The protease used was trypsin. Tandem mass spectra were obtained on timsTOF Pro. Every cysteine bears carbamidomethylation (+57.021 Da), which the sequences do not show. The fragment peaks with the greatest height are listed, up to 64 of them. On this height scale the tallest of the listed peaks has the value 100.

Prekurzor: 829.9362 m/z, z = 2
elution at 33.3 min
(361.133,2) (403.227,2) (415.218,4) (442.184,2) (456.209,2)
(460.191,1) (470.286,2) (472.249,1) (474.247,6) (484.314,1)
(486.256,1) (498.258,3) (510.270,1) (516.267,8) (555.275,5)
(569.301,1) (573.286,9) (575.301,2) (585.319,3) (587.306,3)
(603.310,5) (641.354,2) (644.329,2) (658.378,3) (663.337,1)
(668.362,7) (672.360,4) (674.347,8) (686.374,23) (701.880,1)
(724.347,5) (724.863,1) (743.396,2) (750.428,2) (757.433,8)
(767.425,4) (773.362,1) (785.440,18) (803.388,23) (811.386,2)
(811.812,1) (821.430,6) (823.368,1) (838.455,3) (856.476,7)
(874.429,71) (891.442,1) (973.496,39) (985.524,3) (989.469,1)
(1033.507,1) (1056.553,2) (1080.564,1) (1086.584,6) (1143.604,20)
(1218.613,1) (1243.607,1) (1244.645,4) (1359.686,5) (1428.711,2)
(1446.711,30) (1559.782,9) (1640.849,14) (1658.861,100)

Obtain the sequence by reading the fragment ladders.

A neutral mass of 1657.858 Da follows from the precursor at m/z 829.9362 with charge 2+.

Take water plus a proton (19.018) as the start and read the y series from the C-terminus:
y ion 403.227: +384.209 = unidentified residues
y ion 603.310: +200.083 = a gap, perhaps A + E
y ion 674.347: +71.037 = A
y ion 803.388: +129.041 = E
y ion 874.429: +71.041 = A
y ion 973.496: +99.067 = V
y ion 1086.584: +113.088 = L/I
y ion 1143.604: +57.020 = G
y ion 1244.645: +101.041 = T
y ion 1359.686: +115.041 = D
y ion 1446.711: +87.025 = S
y ion 1559.782: +113.071 = L/I
Remainder from the last y ion to MH+: 99.08 = V

Starting from a proton (1.007), the b series reads from the N-terminus:
b ion 415.218: +414.211 = unidentified residues
b ion 516.267: +101.049 = T
b ion 573.286: +57.019 = G
b ion 686.374: +113.088 = L/I
b ion 785.440: +99.066 = V
b ion 856.476: +71.036 = A
b ion 985.524: +129.048 = E
b ion 1056.553: +71.029 = A

Result: VLSDTGLVAEA<200.083><384.209>, incomplete where a mass is shown. L stands for leucine or isoleucine, which have the same mass.

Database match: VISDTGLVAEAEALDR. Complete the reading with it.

200.083: EA, 200.080 by calculation
384.209: LDR, 384.212 by calculation
The peptide's calculated mass is 1657.852 Da.

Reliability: 0.99
Assigned peaks: 361.13 is SDTG internal | 403.23 is y3 | 415.22 is b4 | 498.26 is b5-18 | 516.27 is b5 | 555.28 is b6-18 | 573.29 is b6 | 603.31 is y5 | 658.38 is a7 | 668.36 is b7-18 | 674.35 is y6 | 686.37 is b7 | 767.43 is b8-18 | 785.44 is b8 | 803.39 is y7 | 821.43 is precursor-17^2+ | 838.46 is b9-18 | 856.48 is b9 | 874.43 is y8 | 973.50 is y9 | 985.52 is b10 | 1056.55 is b11 | 1086.58 is y10 | 1143.60 is y11 | 1244.65 is y12 | 1359.69 is y13 | 1428.71 is y14-18 | 1446.71 is y14 | 1559.78 is y15 | 1658.86 is precursor